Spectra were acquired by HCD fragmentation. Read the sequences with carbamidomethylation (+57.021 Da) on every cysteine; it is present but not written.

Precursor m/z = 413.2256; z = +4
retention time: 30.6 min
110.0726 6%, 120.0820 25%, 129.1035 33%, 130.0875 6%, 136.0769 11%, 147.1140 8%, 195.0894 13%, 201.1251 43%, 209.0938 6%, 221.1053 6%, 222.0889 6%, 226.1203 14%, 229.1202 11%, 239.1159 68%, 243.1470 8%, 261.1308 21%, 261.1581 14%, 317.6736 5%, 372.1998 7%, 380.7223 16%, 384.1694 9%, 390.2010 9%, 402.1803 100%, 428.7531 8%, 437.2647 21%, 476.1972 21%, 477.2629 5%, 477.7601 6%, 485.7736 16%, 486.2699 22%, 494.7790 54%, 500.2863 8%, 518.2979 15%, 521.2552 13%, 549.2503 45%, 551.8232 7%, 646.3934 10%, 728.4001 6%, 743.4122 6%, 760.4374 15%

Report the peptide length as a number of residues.
Length: 13 residues.

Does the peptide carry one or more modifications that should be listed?
No, there is none to report.

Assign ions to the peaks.
110.0726: immonium H, 120.0820: immonium F, 129.1035: y_1-H2O, 130.0875: y_1-NH3, 136.0769: immonium Y, 147.1140: y_1, 201.1251: int ID-CO, 221.1053: b_2-H2O, 229.1202: int ID, 239.1159: b_2, 243.1470: y_2-H2O, 261.1581: y_2, 380.7223: y_6 2+, 384.1694: b_3-H2O, 390.2010: y_3, 402.1803: b_3, 428.7531: y_7-NH3 2+, 437.2647: y_7 2+, 485.7736: y_8-H2O 2+, 486.2699: y_8-NH3 2+, 494.7790: y_8 2+, 500.2863: y_4-H2O, 518.2979: y_4, 521.2552: a_4, 549.2503: b_4, 646.3934: y_5, 743.4122: y_6-NH3, 760.4374: y_6

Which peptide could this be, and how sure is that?
  THYFIDLNKKENK (prob. 0.99)

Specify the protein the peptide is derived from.
Phytanoyl-CoA hydroxylase-interacting protein (PHYHIP, Q92561), residues 35 to 47; the same sequence is also encoded elsewhere (other genes: 1).

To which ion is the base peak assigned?
Ion: b_3. m/z: 402.1803. Corresponds to the first 3 residues (THY), charge 1+.

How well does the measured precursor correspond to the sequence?
Calculation gives m/z 413.2216, hence an error of +9.7 ppm.

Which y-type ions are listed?
y1, y2, y3, y4, y5, y6, y7 and y8.